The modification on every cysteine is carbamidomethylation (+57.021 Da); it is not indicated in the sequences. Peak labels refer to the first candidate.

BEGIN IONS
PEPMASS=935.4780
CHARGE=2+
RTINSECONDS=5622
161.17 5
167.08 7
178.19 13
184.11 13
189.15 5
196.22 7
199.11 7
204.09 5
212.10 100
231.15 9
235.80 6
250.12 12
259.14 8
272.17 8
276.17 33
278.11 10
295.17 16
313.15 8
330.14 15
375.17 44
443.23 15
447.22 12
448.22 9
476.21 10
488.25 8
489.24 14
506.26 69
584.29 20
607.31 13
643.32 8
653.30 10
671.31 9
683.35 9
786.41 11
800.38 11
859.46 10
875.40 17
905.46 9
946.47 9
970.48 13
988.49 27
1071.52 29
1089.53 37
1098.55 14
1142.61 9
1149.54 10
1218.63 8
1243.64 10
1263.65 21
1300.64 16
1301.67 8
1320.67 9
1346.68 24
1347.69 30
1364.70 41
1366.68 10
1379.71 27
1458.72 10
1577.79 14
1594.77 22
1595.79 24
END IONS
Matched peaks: 295.17 y2 +YI | 506.26 y4 +PN | 607.31 y5 +T | 1594.77 y14 | 276.17 b2 +FK | 859.46 b7 | 946.47 b8 +S | 1263.65 b11 +FGL | 1364.70 b12 +T | 488.25 y4-H2O | 489.24 y4-NH3 | 1577.79 y14-NH3 | 259.14 b2-NH3 | 443.23 b4-NH3 | 1346.68 b12-H2O | 1347.69 b12-NH3 | 313.15 internal TPN | 375.17 internal PNY | 447.22 internal PSYV | 476.21 internal TPNY | 671.31 internal PSYVHS
Proposed sequence: FKPSYVHSFGLTPNYI - 0.90
Chemical formula: C91H128N20O23
Monoisotopic mass: 1868.9461 Da
Bonds covered: 6 of 15
Source protein: Retinoid isomerohydrolase (RPE65, Q16518)
Location: 235-250

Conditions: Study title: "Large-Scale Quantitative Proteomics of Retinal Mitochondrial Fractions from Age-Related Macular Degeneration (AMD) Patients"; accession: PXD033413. Sample from Homo sapiens. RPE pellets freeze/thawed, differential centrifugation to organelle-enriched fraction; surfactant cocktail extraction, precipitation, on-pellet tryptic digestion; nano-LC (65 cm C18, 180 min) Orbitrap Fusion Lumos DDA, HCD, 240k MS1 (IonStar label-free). Protease for the digest: trypsin. Instrument = Orbitrap Fusion Lumos.